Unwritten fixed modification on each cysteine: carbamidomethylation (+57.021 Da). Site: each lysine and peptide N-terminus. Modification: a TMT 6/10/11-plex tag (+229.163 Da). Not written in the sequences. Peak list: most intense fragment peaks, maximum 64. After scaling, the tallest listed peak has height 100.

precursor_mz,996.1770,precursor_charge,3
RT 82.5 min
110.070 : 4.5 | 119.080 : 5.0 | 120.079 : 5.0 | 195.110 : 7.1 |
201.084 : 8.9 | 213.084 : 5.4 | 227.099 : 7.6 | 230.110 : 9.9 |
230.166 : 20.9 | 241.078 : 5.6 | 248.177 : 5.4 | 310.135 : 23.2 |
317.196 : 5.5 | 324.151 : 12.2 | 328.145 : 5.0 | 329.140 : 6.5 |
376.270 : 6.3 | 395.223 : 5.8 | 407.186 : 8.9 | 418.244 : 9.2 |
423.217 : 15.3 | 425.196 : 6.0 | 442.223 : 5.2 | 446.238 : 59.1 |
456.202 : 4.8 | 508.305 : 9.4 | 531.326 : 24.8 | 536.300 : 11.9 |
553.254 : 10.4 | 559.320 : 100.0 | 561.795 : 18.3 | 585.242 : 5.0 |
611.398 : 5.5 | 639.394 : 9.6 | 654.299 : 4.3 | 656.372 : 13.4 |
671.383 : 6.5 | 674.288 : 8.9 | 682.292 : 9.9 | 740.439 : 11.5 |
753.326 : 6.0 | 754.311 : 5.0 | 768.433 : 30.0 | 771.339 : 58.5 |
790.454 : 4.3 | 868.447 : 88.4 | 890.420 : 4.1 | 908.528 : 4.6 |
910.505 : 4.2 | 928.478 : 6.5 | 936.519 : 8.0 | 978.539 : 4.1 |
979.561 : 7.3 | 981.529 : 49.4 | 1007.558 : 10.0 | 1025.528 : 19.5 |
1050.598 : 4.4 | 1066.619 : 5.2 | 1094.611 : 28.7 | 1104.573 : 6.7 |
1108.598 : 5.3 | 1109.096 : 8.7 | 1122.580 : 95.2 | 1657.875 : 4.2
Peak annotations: 674.288: y6, 771.339: y7, 317.196: b1, 446.238: b2, 559.320: b3, 656.372: b4, 868.447: b6, 981.529: b7, 1094.611: b8, 1108.598: b17 2+, 201.084: y2-H2O, 329.140: y3-H2O, 753.326: y7-H2O, 754.311: y7-NH3, 418.244: a2, 531.326: a3, 1066.619: a8, 195.110: int(PP), 213.084: int(PD), 227.099: int(EP), 230.110: int(TQ), 310.135: int(PPD), 324.151: int(PPE), 328.145: int(PET), 395.223: int(IPPS), 423.217: int(LPPD), 425.196: int(PPET), 456.202: int(PETQ), 536.300: int(PPDLI), 553.254: int(PPETQ), 585.242: int(PETQE), 639.394: int(PPSK), 671.383: int(PSKE), 682.292: int(PPETQE), 768.433: int(PPSKE), 230.166: cleaved tag, 1109.096: b17 2+ isotope
Best match: SELPPDLIPPSKEPAADPPETQEA
Match confidence: fairly high, 90%
Modified residues: only the fixed ones | Elemental formula: C127[13C]8H214N28[15N]2O45 | Calculated mass: 2985.5588 Da | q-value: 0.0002 | Source protein: Melanoma inhibitory activity protein 2 (Mia2, Q91ZV0) | Protein positions: 1373-1396 | Species: Mus musculus

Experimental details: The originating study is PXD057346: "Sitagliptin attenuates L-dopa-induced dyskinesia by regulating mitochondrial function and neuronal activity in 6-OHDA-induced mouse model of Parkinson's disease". Species of origin: Mus musculus. Sample details: run type: fraction series; material: striatum; mixed conditions: vehicle + L-dopa and sitagliptin + L-dopa; fraction: fraction 09. Proteolytic enzyme: trypsin. For these measurements the instrument was Orbitrap Exploris 240 and fragmentation was done by HCD.